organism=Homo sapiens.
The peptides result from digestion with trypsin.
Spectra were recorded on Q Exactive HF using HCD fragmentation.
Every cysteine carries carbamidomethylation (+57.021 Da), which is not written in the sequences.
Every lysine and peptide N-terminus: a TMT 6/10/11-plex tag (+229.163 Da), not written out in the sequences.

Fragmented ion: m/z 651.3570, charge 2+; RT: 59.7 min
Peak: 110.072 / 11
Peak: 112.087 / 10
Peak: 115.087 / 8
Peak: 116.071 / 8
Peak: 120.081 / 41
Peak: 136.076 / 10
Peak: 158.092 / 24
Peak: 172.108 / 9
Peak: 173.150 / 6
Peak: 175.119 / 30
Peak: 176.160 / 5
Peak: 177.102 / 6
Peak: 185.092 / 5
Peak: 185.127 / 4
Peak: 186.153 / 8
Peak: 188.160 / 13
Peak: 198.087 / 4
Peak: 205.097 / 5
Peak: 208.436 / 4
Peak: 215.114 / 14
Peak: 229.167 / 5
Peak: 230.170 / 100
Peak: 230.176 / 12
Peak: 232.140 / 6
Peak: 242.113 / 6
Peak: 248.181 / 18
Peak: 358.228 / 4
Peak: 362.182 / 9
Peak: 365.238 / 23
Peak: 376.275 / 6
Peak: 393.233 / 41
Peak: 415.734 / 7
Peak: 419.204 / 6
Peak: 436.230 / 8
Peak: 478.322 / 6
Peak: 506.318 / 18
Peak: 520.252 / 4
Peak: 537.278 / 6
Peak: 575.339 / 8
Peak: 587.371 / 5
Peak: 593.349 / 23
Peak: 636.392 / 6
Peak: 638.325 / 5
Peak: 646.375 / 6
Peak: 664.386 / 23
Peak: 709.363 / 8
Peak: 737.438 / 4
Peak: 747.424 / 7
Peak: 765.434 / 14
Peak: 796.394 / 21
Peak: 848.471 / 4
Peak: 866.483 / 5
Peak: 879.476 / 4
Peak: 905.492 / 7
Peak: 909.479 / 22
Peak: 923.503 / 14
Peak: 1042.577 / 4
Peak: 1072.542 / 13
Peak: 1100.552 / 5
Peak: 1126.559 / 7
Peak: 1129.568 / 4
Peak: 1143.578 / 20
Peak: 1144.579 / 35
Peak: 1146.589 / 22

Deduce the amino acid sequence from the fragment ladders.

Precursor neutral mass is 1300.699 Da (m/z 651.3570, charge state 2+).

For the y series, read from the C-terminus and start from water plus a proton (19.018):
y1 175.119: +156.101 = R
y2 232.140: +57.021 = G
y4 436.230: +204.090 = a gap that may be F + G (this step gives no order)
y5 537.278: +101.048 = T
y6 638.325: +101.047 = T
y7 709.363: +71.038 = A
y8 796.394: +87.031 = S
y9 909.479: +113.085 = L/I
Remaining mass between the last y ion and MH+: 392.23 = Y with the terminal +229.16

We read the b series from the N-terminus, starting from a proton (1.007):
b1 393.233: +392.226 = Y with the terminal +229.16
b2 506.318: +113.085 = L/I
b3 593.349: +87.031 = S
b4 664.386: +71.037 = A
b5 765.434: +101.048 = T
b6 866.483: +101.049 = T
b7 923.503: +57.020 = G
Delta (MH+ - H2O - last b): 360.19 = an unassigned stretch

Joining the ladders at b 923.503 and y 232.140: 147.07 = F

The assignment is YLSATTGFGR, and calculation gives its mass as 1300.698 Da. Note that the steps do not separate L from I.

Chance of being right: 99%
Fragment assignments:
mz,ion
230.170,tag ion
393.233,b(1)
120.081,immonium F
175.119,y(1)
158.092,y(1)-NH3
593.349,b(3)
365.238,a(1)
664.386,b(4)
909.479,y(9)
796.394,y(8)
506.318,b(2)
215.114,y(2)-NH3
923.503,b(7)
765.434,b(5)
136.076,immonium Y
112.087,immonium R-NH3
362.182,y(3)-NH3
436.230,y(4)
575.339,b(3)-H2O
709.363,y(7)
905.492,b(7)-H2O
747.424,b(5)-H2O
636.392,a(4)
646.375,b(4)-H2O
478.322,a(2)
232.140,y(2)
177.102,internal GF-CO
419.204,y(4)-NH3
537.278,y(5)
205.097,internal GF
638.325,y(6)
866.483,b(6)
737.438,a(5)
848.471,b(6)-H2O
520.252,y(5)-NH3